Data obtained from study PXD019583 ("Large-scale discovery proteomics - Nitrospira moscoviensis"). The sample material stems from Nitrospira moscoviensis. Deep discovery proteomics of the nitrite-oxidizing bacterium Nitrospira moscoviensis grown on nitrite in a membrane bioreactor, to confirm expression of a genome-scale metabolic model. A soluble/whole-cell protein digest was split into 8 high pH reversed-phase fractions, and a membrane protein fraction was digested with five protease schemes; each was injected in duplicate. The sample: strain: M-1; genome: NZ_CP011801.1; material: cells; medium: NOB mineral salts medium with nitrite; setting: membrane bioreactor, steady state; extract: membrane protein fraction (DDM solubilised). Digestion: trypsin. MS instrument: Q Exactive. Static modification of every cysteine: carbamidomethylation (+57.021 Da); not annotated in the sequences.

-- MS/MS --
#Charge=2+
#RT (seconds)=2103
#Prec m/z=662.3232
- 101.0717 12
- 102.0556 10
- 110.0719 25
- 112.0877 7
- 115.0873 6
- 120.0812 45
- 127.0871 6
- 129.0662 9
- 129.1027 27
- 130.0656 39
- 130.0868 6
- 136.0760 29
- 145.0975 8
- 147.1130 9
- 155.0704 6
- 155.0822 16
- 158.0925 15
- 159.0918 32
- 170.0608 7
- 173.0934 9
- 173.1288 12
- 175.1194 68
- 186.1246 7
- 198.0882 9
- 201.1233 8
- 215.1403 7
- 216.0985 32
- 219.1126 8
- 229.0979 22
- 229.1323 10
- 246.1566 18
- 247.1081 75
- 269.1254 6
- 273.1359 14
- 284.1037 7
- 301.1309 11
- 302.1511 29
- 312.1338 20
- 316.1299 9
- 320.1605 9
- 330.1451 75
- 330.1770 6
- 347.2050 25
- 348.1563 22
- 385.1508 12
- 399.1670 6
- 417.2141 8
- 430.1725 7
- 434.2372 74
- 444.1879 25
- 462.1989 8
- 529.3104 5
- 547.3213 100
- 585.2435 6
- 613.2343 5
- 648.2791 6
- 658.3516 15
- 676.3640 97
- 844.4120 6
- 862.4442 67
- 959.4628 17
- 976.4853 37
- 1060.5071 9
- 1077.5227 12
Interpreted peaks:
y1 +R 175.1194
y2 +A 246.1566
y3 +T 347.2050
y4 +S 434.2372
y5 +L 547.3213
y6 +E 676.3640
y7 +W 862.4442
y8 +N 976.4853
b2 +[+27.9949]-FA 247.1081
b3 +T 348.1563
b4 +N 462.1989
b5 +W 648.2791
y1-NH3 158.0925
y2-NH3 229.1323
y3-NH3 330.1770
y4-NH3 417.2141
y5-H2O 529.3104
y6-H2O 658.3516
y8-NH3 959.4628
y9-NH3 1060.5071
b2-H2O 229.0979
b3-H2O 330.1451
b4-H2O 444.1879
a2 219.1126
a3 320.1605
int. AT-CO 145.0975
int. AT-H2O 155.0822
int. AT 173.0934
int. LS-CO 173.1288
int. TN-H2O 198.0882
int. LS 201.1233
int. TN 216.0985
int. NW-CO 273.1359
int. NW 301.1309
int. WE 316.1299
int. NWE 430.1725
imm. E 102.0556
imm. R-NH3 112.0877
imm. F 120.0812
imm. W 159.0918
Best hit: [+27.9949]-FATNWELSTAR (prob. 90%)
Elemental formula: C59H86N16O19
Backbone bonds with an ion: 9 of 10
Protein: OmpA-like domain-containing protein (NITMOv2_2507, A0A0K2GD97)
Residues: 441-451